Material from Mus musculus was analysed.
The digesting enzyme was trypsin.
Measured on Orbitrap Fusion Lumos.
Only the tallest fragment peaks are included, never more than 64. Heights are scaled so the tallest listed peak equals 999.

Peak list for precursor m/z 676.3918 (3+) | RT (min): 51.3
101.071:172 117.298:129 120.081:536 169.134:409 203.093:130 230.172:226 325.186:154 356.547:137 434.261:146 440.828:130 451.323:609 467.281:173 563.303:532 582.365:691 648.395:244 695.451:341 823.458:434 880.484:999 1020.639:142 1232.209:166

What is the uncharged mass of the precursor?
Taking the proton mass 1.00728 off the m/z and then multiplying by 3 gives 2026.154 Da.

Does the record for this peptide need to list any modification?
Yes, specifically a TMTpro tag on the N-terminus and a TMTpro tag on K12.

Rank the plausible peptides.
(tmtpro)-EEIFGPVQQIMK(tmtpro)
Chance of being right: 99%
Competing matches: none

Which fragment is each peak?
b5 880.48
y2 582.37
y1 451.32
imm F 120.08
b2 563.30
b4 823.46
y3 695.45
a3 648.40
imm Q 101.07
b1 434.26

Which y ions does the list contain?
y1, y2 and y3.

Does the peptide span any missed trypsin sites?
None were missed.

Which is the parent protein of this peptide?
Aldehyde dehydrogenase 1A1 (Aldh1a1, P24549), residues 399 to 410; it is shared, with other genes numbering 1.

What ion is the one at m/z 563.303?
m/z 563.303 is b2: the first 2 residues (EE), charge 1+.